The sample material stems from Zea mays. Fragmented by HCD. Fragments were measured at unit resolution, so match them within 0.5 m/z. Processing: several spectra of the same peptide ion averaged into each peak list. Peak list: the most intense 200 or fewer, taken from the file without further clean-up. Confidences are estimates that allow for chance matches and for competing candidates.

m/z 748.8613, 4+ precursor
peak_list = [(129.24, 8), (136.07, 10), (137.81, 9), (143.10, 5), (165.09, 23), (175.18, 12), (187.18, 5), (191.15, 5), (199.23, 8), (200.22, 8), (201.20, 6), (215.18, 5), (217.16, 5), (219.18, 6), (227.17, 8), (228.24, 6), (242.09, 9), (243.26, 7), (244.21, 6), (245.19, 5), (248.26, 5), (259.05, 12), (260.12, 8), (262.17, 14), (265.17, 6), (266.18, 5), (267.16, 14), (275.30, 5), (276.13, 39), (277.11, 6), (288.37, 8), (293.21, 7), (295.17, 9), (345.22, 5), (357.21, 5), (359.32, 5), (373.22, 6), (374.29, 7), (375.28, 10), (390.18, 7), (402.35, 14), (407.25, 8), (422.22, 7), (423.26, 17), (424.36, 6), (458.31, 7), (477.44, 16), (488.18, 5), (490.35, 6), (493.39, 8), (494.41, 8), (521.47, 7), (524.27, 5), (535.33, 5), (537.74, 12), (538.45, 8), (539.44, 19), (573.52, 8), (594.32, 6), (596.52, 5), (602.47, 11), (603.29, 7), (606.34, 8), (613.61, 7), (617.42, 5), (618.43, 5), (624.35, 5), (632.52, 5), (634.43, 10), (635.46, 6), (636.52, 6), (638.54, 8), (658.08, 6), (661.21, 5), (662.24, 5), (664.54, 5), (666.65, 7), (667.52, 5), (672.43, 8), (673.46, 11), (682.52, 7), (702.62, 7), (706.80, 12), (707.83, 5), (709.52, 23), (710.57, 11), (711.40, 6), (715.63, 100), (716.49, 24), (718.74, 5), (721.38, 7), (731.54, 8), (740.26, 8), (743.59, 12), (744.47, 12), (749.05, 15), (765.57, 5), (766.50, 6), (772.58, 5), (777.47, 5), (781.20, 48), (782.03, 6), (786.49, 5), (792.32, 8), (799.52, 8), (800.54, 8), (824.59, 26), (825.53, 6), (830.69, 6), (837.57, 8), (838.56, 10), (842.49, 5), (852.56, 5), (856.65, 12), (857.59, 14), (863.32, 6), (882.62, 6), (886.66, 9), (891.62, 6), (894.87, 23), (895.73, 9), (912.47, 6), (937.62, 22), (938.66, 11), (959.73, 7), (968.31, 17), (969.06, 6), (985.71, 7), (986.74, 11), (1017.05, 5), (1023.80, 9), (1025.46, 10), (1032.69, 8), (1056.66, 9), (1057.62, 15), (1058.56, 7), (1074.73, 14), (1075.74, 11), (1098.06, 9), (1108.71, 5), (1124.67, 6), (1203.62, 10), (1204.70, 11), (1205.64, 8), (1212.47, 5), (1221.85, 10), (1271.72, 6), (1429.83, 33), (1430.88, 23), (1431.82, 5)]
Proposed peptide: FQFFASAMQFNLMPEEHLDAVHGGLR
How sure: confident, 99%
Chemical formula: C136H198N36O37S2; Intensity explained: 39%
Fragment ions: 715.63 y(13)^2, 781.20 y(14)^2, 276.13 b(2), 1429.83 y(13), 824.59 y(8), 894.87 y(16)^2, 1430.88 y(13) M+1, 709.52 y(7), 937.62 y(9), 539.44 y(5), 423.26 b(3), 968.31 y(17)^2, 1057.62 y(10)-NH3, 402.35 y(4), 1074.73 y(10), 175.18 y(1), 938.66 y(9) M+1, 602.47 y(11)^2, 710.57 y(7) M+1, 1075.74 y(10) M+1, 1203.62 y(11), 886.66 b(15)-H2O^2, 1056.66 y(10)-H2O, 799.52 b(7), 837.57 y(15)^2, 288.37 y(2), 638.54 y(6), 825.53 y(8) M+1, 912.47 b(8)-H2O, 424.36 b(3) M+1, 624.35 b(5)-NH3, 345.22 y(3), 248.26 a(2)